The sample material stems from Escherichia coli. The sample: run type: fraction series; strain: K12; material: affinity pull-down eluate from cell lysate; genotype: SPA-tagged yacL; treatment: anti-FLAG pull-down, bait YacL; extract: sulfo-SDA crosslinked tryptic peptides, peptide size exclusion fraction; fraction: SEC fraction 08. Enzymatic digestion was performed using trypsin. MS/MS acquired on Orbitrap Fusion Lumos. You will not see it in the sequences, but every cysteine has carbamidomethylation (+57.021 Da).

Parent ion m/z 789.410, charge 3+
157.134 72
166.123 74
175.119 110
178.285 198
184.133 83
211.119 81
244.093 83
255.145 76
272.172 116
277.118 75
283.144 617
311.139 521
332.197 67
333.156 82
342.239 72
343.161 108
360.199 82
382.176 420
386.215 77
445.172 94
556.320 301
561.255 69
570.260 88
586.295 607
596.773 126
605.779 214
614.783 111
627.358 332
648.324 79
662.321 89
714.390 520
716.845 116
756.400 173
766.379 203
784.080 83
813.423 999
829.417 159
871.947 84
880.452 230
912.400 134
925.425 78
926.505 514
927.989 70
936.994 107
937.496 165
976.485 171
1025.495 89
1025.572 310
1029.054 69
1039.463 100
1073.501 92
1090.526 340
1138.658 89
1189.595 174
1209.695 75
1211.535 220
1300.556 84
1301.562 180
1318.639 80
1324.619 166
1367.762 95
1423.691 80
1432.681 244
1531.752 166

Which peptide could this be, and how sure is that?
1) QGFELDATHGTAIVLGEAGINPR	confident

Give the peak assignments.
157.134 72 ?
166.123 74 ?
175.119 110 y1
178.285 198 ?
184.133 83 ?
211.119 81 ?
244.093 83 ?
255.145 76 y2-NH3
272.172 116 y2
277.118 75 ?
283.144 617 ?
311.139 521 ?
332.197 67 ?
333.156 82 b3
342.239 72 ?
343.161 108 ?
360.199 82 ?
382.176 420 ?
386.215 77 y3
445.172 94 b4-NH3
556.320 301 y5
561.255 69 ?
570.260 88 b11-H2O(2+)
586.295 607 ?
596.773 126 ?
605.779 214 b12-H2O(2+)
614.783 111 b12(2+)
627.358 332 y6
648.324 79 ?
662.321 89 b13-H2O(2+)
714.390 520 ?
716.845 116 ?
756.400 173 y7
766.379 203 ?
784.080 83 ?
813.423 999 y8
829.417 159 ?
871.947 84 ?
880.452 230 ?
912.400 134 ?
925.425 78 ?
926.505 514 y9
927.989 70 ?
936.994 107 ?
937.496 165 ?
976.485 171 ?
1025.495 89 ?
1025.572 310 y10
1029.054 69 ?
1039.463 100 ?
1073.501 92 ?
1090.526 340 ?
1138.658 89 y11
1189.595 174 ?
1209.695 75 y12
1211.535 220 b12-NH3
1300.556 84 ?
1301.562 180 ?
1318.639 80 ?
1324.619 166 b13-NH3
1367.762 95 y14
1423.691 80 b14-NH3
1432.681 244 ?
1531.752 166 ?